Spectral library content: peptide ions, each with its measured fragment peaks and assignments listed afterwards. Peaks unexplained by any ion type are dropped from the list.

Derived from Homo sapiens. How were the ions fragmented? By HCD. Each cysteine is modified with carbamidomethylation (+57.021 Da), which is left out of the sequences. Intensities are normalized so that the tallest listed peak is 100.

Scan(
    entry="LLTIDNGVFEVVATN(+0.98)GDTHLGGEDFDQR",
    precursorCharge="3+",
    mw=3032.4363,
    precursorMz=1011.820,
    peak_mz=np.array([120.081, 175.119, 187.144, 199.181, 215.139, 227.175, 271.140, 277.118, 287.099, 303.178, 310.212, 328.223, 330.166, 376.187, 423.297, 475.254, 565.271, 637.792, 680.296, 710.370, 723.814, 781.323, 831.855, 866.365, 867.374, 916.907, 923.385, 966.439, 966.941, 1030.962, 1036.472, 1104.498, 1154.038, 1173.525, 1182.540, 1183.040, 1239.574, 1274.570, 1288.577, 1297.068, 1297.573, 1446.630, 1561.652, 1662.692, 1733.736, 1832.805]),
    y=np.array([9, 10, 32, 58, 15, 57, 4, 16, 4, 100, 48, 38, 18, 18, 11, 7, 27, 8, 9, 7, 16, 17, 22, 11, 27, 23, 59, 13, 18, 8, 29, 29, 7, 14, 10, 18, 4, 22, 7, 7, 19, 32, 26, 17, 26, 12]),
    ion=["F immonium", "y1", "internal LT-CO", "a2", "internal LT", "b2", "internal NGV", "internal FE", "internal DNG", "y2", "b3-H2O", "b3", "internal TID", "internal VFE", "b4-H2O", "internal VFEV", "y4", "y11++", "y5", "b7-NH3", "y13++", "y14++", "y15++", "y7", "y16++", "y17++", "y8", "y18++", "y18++ 13C", "y19++", "y9", "y20++", "y21++", "y10", "y22++", "y22++ 13C", "y23++", "y11", "y24-NH3++", "y24++", "y24++ 13C", "y13", "y14", "y15", "y16", "y17"]
)
Match confidence: 99%

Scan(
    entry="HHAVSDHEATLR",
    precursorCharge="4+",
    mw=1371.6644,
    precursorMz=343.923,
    peak_mz=np.array([102.055, 110.072, 112.087, 138.066, 155.082, 158.092, 173.092, 175.119, 187.144, 209.104, 215.139, 225.098, 239.114, 247.130, 249.098, 253.093, 262.121, 267.108, 271.177, 275.125, 288.203, 322.115, 324.148, 328.152, 340.125, 346.162, 363.698, 372.224, 389.251, 392.678, 421.212, 442.277, 445.231, 455.724, 460.288, 464.728, 469.167, 571.319, 589.331, 647.290, 726.389]),
    y=np.array([13, 100, 3, 10, 2, 6, 2, 22, 5, 3, 2, 2, 3, 6, 2, 5, 3, 4, 6, 45, 7, 8, 3, 42, 7, 12, 15, 2, 14, 3, 4, 3, 2, 3, 29, 6, 3, 6, 26, 9, 4]),
    ion=["E immonium", "H immonium", "R-NH3 immonium", "b2++", "internal AT-H2O", "y1-NH3", "internal AT", "y1", "internal TL-CO", "internal HA", "internal TL", "internal DH-CO", "internal HE-CO", "a2", "internal HE-H2O", "internal DH", "b7+++", "internal HE", "y2-NH3", "b2", "y2", "internal SDH-H2O", "b6++", "b3-H2O", "internal SDH", "b3", "y6++", "y3-NH3", "y3", "b7++", "y7++", "y4-H2O", "b4", "y8-H2O++", "y4", "y8++", "internal SDHE", "y5-H2O", "y5", "b6", "y6"]
)
Match confidence: 99%

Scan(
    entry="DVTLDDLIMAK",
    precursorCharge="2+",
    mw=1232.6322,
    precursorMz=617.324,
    peak_mz=np.array([104.053, 129.102, 130.086, 147.113, 187.108, 187.144, 197.129, 201.123, 215.103, 215.139, 218.150, 227.175, 229.118, 298.140, 316.151, 330.166, 344.146, 349.191, 411.225, 429.233, 457.227, 462.272, 575.362, 608.318, 690.381, 805.414, 918.497, 1019.543]),
    y=np.array([2, 10, 5, 15, 100, 31, 2, 8, 39, 8, 8, 2, 2, 14, 15, 2, 7, 21, 3, 3, 8, 10, 3, 2, 6, 41, 21, 31]),
    ion=["M immonium", "y1-H2O", "y1-NH3", "y1", "a2", "internal TL-CO", "internal TL-H2O", "y2-NH3", "b2", "internal TL", "y2", "internal LI", "internal LD", "b3-H2O", "b3", "internal TLD", "internal LDD", "y3", "b4-H2O", "b4", "internal LDDL", "y4", "y5", "parent-H2O++", "y6", "y7", "y8", "y9"]
)
Match confidence: 99%

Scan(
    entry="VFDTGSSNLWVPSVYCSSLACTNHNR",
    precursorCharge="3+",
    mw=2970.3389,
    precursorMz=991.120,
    peak_mz=np.array([120.081, 133.043, 159.091, 175.119, 217.081, 219.149, 228.134, 247.144, 266.149, 284.160, 289.161, 362.170, 414.213, 426.221, 641.315, 741.814, 791.349, 801.339, 872.377, 874.388, 874.878, 883.390, 921.427, 932.923, 985.464, 1025.971, 1072.493, 1159.528, 1319.559, 1482.618, 1765.772]),
    y=np.array([49, 26, 23, 14, 7, 37, 9, 16, 9, 9, 9, 11, 7, 7, 8, 10, 7, 18, 20, 7, 8, 100, 8, 27, 9, 16, 11, 14, 15, 18, 39]),
    ion=["F immonium", "C(cam) immonium", "W immonium", "y1", "internal DT", "a2", "internal NL", "b2", "internal VPS-H2O", "internal VPS", "y2", "b3", "internal NLW", "y3", "y5", "y12++", "y13++", "y6", "y7", "y15-H2O++", "y15-NH3++", "y15++", "b9", "y16++", "y8", "y17++", "y9", "y10", "y11", "y12", "y15"]
)
Match confidence: 99%

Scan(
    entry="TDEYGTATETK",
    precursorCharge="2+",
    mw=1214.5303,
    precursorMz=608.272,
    peak_mz=np.array([129.102, 136.076, 189.087, 199.071, 217.082, 245.077, 248.160, 346.124, 359.191, 478.250, 549.288, 650.334, 689.342, 707.356, 870.421, 981.446, 999.461]),
    y=np.array([19, 9, 32, 5, 100, 8, 18, 44, 6, 18, 18, 15, 4, 81, 65, 6, 36]),
    ion=["y1-H2O", "Y immonium", "a2", "b2-H2O", "b2", "internal DE", "y2", "b3", "y3-H2O", "y4", "y5", "y6", "y7-H2O", "y7", "y8", "y9-H2O", "y9"]
)
Match confidence: 99%